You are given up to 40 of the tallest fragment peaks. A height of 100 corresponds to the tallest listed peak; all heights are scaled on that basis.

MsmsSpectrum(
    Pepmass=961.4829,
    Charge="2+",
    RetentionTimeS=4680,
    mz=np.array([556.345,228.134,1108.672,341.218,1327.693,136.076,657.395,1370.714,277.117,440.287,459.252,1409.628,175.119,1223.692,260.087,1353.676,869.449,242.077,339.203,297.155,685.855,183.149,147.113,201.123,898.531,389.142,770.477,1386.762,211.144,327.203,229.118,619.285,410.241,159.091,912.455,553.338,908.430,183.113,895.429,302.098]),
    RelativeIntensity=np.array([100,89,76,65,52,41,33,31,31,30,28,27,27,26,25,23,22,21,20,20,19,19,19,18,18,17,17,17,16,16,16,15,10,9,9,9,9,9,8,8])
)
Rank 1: DGSFEYDPIQLTPQAIK, 0.99
Modifications: none | Molecular formula: C87H132N20O29 | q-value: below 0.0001 | Source protein: Integrin beta (DPMN_058430, A0A9D4C1R3)
Ion assignments:
* 147.113 = y1 +K
* 556.345 = y5
* 657.395 = y6 +T
* 770.477 = y7 +L
* 898.531 = y8 +Q
* 1108.672 = y10 +PI
* 1223.692 = y11 +D
* 1386.762 = y12 +Y
* 260.087 = b3 +DGS
* 242.077 = b3-H2O
* 389.142 = b4-H2O
* 297.155 = internal-PQA
* 339.203 = internal-PIQ
* 410.241 = internal-PQAI
* 553.338 = internal-PIQLT
* 136.076 = imm. Y

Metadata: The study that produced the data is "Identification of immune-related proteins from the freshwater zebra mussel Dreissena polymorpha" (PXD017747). Species: Dreissena polymorpha. The digest was prepared with trypsin. MS used: Q Exactive HF.